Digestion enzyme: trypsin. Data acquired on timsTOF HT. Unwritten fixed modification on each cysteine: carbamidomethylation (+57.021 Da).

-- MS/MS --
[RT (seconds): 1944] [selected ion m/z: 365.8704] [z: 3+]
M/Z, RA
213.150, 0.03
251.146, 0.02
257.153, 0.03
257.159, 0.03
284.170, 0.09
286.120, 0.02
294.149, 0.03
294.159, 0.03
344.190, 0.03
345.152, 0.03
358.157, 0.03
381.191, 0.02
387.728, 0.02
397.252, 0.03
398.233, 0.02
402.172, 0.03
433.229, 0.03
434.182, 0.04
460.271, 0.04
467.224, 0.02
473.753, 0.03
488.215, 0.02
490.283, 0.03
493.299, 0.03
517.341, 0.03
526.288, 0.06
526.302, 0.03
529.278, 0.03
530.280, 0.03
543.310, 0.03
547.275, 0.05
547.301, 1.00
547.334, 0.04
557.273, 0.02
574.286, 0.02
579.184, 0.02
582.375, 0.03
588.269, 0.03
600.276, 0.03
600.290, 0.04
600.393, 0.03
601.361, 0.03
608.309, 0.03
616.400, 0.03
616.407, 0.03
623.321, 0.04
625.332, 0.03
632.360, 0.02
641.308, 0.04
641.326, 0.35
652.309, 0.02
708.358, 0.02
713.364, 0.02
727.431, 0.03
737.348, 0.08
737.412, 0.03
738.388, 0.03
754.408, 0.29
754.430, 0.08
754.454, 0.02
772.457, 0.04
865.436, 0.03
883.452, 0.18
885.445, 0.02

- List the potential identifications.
  * IVELDELHK (confident)

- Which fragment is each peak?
  284.170 -> y(2) | 397.252 -> y(3) | 433.229 -> y(7)-H2O²⁺ | 526.302 -> y(4) | 623.321 -> y(5)-H2O | 641.326 -> y(5) | 754.408 -> y(6) | 865.436 -> y(7)-H2O | 883.452 -> y(7)